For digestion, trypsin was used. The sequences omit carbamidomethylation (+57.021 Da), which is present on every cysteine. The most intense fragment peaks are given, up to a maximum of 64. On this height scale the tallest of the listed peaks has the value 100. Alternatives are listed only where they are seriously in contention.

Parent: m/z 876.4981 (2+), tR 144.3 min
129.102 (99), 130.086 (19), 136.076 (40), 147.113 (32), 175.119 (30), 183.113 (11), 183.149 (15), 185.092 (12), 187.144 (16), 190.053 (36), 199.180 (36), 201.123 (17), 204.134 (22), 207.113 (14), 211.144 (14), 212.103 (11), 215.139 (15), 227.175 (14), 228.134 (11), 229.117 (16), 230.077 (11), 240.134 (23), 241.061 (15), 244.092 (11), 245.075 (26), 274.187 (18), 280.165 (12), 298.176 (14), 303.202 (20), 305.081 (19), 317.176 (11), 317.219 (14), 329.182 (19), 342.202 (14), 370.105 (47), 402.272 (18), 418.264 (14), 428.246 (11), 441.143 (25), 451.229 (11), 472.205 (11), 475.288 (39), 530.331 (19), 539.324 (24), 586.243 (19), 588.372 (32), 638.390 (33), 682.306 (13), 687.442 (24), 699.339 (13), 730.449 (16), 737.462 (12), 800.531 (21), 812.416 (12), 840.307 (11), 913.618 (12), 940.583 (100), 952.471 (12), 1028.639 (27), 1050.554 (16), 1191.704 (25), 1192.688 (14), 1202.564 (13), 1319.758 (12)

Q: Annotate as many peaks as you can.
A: 147.113: y(1) +K; 204.134: y(2) +G; 303.202: y(3) +V; 402.272: y(4) +V; 530.331: y(5) +Q; 730.449: y(7) +SI; 940.583: y(9) +PL; 227.175: b(2) +LL; 342.202: b(3) +D; 699.339: b(7); 812.416: b(8) +L; 129.102: y(1)-H2O; 130.086: y(1)-NH3; 682.306: b(7)-NH3; 199.180: a(2); 230.077: int(DGG); 244.092: int(GGE); 280.165: int(PLS-H2O); 298.176: int(PLS); 329.182: int(SIQ); 638.390: int(PLSIQV)

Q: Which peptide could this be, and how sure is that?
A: LLDGGENLPLSIQVVGK
Match confidence: secure
Alternative assignments: nothing close

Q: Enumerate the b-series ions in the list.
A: b2, b3, b7 and b8.

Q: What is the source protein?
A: Amidase (O02034), residues 573 to 589 (shared; other genes: 1).

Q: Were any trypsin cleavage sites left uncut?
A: No missed cleavages.

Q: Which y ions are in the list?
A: y1, y2, y3, y4, y5, y7 and y9.